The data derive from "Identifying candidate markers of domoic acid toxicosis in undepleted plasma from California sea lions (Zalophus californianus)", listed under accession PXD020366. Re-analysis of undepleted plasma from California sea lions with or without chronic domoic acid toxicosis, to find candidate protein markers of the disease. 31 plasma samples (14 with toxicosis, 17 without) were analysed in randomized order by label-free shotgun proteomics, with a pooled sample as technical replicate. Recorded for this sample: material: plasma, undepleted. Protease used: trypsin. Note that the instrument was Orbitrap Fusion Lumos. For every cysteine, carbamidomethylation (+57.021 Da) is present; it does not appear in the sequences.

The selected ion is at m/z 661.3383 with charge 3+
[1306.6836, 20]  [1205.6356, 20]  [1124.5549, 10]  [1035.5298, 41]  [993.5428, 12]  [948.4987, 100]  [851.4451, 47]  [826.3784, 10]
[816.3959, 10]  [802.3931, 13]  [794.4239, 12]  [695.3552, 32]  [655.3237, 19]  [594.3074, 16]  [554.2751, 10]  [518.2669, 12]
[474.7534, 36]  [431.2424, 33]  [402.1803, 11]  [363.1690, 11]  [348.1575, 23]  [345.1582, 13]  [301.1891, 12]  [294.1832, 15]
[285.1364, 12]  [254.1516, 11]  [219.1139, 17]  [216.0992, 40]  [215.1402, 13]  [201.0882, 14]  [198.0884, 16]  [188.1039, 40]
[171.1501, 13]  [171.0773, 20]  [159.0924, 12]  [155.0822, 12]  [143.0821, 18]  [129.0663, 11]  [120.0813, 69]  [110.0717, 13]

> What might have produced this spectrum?
NTFAEITGLSPGVTYHFK (0.99)

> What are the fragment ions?
948.4987 -> y8, 120.0813 -> F immonium, 851.4451 -> y7, 1035.5298 -> y9, 216.0992 -> b2, 188.1039 -> a2, 474.7534 -> y8^2+, 431.2424 -> y3, 695.3552 -> y5, 348.1575 -> internal FAE, 1205.6356 -> y11, 1306.6836 -> y12, 655.3237 -> internal PGVTYH, 219.1139 -> internal FA, 198.0884 -> b2-18, 594.3074 -> y4, 294.1832 -> y2, 201.0882 -> internal AE, 215.1402 -> internal IT, 110.0717 -> H immonium, 345.1582 -> b3-18, 155.0822 -> internal PG, 794.4239 -> y6, 518.2669 -> y9^2+, 285.1364 -> internal HF, 402.1803 -> internal TYH, 363.1690 -> b3, 254.1516 -> internal PGV, 816.3959 -> b8-18

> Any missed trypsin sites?
No missed cleavages.

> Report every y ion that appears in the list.
y2, y3, y4, y5, y6, y7, y8, y9, y11 and y12.